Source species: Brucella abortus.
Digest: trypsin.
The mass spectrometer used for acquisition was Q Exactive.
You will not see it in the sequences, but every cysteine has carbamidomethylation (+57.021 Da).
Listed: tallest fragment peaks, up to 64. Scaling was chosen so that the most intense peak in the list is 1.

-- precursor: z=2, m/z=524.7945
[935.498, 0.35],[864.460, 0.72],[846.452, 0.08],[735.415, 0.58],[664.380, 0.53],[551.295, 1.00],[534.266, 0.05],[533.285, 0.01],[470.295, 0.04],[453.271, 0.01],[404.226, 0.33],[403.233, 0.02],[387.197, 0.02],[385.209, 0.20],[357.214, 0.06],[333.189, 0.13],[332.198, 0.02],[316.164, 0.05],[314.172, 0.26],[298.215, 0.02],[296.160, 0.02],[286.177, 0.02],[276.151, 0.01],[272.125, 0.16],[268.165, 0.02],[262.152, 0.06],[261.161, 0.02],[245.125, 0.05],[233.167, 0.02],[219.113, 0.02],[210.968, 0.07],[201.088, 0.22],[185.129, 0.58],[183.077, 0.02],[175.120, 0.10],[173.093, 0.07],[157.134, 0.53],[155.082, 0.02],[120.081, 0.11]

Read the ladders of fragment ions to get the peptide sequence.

The neutral mass is 1047.574 Da for the 2+ precursor at m/z 524.7945.

For the y series, read from the C-terminus and start from water plus a proton (19.018):
y1 175.120: +156.102 = R
y2 262.152: +87.032 = S
y3 333.189: +71.037 = A
y4 404.226: +71.037 = A
y5 551.295: +147.069 = F
y6 664.380: +113.085 = L/I
y7 735.415: +71.035 = A
y8 864.460: +129.045 = E
y9 935.498: +71.038 = A
Step from the last y ion to MH+: 113.08 = L/I

b series | from N-terminus | start H+ (1.007):
b2 185.129: +184.122 = possibly A + L/I
b3 314.172: +129.043 = E
b4 385.209: +71.037 = A

Spectrum assigned to LAEAIFAASR (calc. 1047.571 Da). The steps do not tell L from I, so the letters chosen there are not shown by the ladders.

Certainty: 99%
Fragment annotation:
immonium F: 120.081
a2: 157.134
internal AE-CO: 173.093
y1: 175.120
internal AE-H2O: 183.077
b2: 185.129
internal AE: 201.088
internal FA: 219.113
internal IF-CO: 233.167
y2-NH3: 245.125
internal IF: 261.161
y2: 262.152
internal AEA: 272.125
y5++: 276.151
a3: 286.177
b3-H2O: 296.160
b3: 314.172
y3-NH3: 316.164
internal AIF: 332.198
y3: 333.189
a4: 357.214
b4: 385.209
y4-NH3: 387.197
internal AIFA: 403.233
y4: 404.226
y5-H2O: 533.285
y5-NH3: 534.266
y5: 551.295
y6: 664.380
y7: 735.415
y8-H2O: 846.452
y8: 864.460
y9: 935.498